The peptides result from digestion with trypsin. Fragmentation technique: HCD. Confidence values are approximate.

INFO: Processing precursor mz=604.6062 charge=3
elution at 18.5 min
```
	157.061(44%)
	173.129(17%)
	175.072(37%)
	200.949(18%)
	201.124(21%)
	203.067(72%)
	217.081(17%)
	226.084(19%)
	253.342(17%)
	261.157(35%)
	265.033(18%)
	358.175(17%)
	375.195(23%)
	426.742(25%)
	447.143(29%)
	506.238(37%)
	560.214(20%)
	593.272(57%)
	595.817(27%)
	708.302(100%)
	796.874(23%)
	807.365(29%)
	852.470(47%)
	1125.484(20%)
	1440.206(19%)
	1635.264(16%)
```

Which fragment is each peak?
y2 +NK: 261.157
y3 +N: 375.195
y4 +M: 506.238
y5 +S: 593.272
y6 +D: 708.302
y7 +V: 807.365
b2 +SD: 203.067
b4 +ED: 447.143
b5 +I: 560.214
y3-NH3: 358.175
y14-NH3²⁺: 796.874
a2: 175.072
internal TV-CO: 173.129
internal TV: 201.124
internal DT: 217.081

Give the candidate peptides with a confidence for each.
SDEDIKDTTVDSMNNK
Match confidence: near certain, 99%